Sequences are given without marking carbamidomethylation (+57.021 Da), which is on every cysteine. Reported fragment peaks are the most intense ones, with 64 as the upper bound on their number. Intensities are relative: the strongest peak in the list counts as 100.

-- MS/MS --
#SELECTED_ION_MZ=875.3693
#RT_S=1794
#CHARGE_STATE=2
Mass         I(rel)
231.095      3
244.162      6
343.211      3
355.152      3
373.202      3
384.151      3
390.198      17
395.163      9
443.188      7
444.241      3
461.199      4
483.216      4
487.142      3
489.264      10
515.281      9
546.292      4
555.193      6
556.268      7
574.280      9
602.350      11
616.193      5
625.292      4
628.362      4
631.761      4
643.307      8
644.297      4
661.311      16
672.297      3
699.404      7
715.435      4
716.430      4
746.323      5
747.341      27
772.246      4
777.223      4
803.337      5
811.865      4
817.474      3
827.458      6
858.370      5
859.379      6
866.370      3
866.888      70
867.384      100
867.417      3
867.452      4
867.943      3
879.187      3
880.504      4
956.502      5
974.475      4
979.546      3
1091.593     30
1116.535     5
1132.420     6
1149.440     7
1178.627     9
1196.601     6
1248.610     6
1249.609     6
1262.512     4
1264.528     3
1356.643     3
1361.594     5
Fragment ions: 515.281 y5, 699.404 y7, 244.162 y2, 827.458 y8, 746.323 y13²⁺, 1116.535 y10, 616.193 b5-H2O, 956.502 y9, 628.362 y6, 444.241 y4, 672.297 y12-NH3²⁺, 231.095 a2, 373.202 y3, 487.142 b4-H2O, 866.370 precursor-H2O²⁺
Peptide call: EEMDECEQALAAEPK
P(correct): 90%
Other possibilities: -
Modified residues: only the fixed ones | Molecular formula: C70H112N18O30S2 | Calculated monoisotopic mass: 1748.7233 Da | Intensity explained: 13% | From protein: Elongation factor 1-gamma (EEF1G, P26641) | Position in protein: 261-275 | Neutral mass: 1748.724 Da

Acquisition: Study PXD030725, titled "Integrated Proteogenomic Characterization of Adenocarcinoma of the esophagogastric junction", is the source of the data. Species of origin: Homo sapiens. Sample conditions: material: esophagogastric junction tissue. The enzyme used for digestion was trypsin. Acquisition was done on autoflex.